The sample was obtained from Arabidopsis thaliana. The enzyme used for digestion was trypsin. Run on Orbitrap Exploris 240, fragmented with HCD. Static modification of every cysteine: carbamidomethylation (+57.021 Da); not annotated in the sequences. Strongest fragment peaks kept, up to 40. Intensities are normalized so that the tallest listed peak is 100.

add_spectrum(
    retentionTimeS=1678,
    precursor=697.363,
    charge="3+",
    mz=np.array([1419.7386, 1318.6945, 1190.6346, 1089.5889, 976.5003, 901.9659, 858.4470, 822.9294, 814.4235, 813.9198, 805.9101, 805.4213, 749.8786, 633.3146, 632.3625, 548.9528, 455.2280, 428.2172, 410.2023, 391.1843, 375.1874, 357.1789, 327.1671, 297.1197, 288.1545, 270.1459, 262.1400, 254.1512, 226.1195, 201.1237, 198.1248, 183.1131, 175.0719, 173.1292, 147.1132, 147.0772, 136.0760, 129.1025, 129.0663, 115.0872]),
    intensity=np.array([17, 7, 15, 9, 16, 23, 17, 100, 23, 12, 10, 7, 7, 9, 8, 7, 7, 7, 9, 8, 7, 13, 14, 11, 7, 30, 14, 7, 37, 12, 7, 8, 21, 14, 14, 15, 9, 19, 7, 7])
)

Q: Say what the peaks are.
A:
822.9294  y14 2+
226.1195  int. PQ
270.1459  b3-H2O
901.9659  y16 2+
814.4235  y14-NH3 2+
175.0719  b2
129.1025  y1-H2O
858.4470  y15 2+
1419.7386  y12
976.5003  y8
147.0772  a2
1190.6346  y10
147.1132  y1
327.1671  int. PQT
262.1400  y2
173.1292  int. SI-CO
357.1789  b4-H2O
813.9198  y14-H2O 2+
201.1237  int. SI
1089.5889  y9
632.3625  y5
391.1843  y3
183.1131  int. SI-H2O
428.2172  b5-H2O
198.1248  int. PQ-CO
455.2280  int. PQTQ
375.1874  b4
288.1545  b3
1318.6945  y11

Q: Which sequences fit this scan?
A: SSISAPQTQTINTEKLEDK
Certainty: 0.99

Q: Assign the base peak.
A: For m/z 822.9294, the assignment is y14 2+: the last 14 residues (PQTQTINTEKLEDK), charge 2+.